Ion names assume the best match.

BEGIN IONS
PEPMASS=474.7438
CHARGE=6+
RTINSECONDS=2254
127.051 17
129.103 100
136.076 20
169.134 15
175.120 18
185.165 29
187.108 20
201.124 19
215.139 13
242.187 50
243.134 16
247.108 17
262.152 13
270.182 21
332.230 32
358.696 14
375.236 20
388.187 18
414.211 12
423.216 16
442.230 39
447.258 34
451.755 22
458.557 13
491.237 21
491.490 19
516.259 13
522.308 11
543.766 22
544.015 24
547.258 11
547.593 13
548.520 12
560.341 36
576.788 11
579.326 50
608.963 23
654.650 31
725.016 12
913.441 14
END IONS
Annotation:
  175.120 y1 +R
  262.152 y2 +S
  375.236 y3 +I
  522.308 y4 +F
  579.326 y5 +G
  358.696 y6^2 +H
  423.216 y7^2 +E
  458.557 y11^3
  547.258 y13^3 +HE
  608.963 y15^3 +GK
  654.650 y16^3 +H
  270.182 b2 +(+57.02)-VL
  442.230 b4 +GD
  414.211 y7-H2O^2
  129.103 a1
  242.187 a2
  201.124 int. IS
  215.139 int. IE-CO
  243.134 int. IE
  547.593 y13^3 13C
Call: (+57.02)-VLGDVIEVHGKHEERQDEHGFISR (0.70); alternatively another sequence or form (0.30)

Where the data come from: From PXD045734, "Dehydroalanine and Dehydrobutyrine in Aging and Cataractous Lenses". The material is from Homo sapiens. Experimental condition: material: lens fiber cells; extract: urea-insoluble fraction; lens region: cortex. Digest: trypsin. Instrument = Q Exactive; fragmentation = HCD.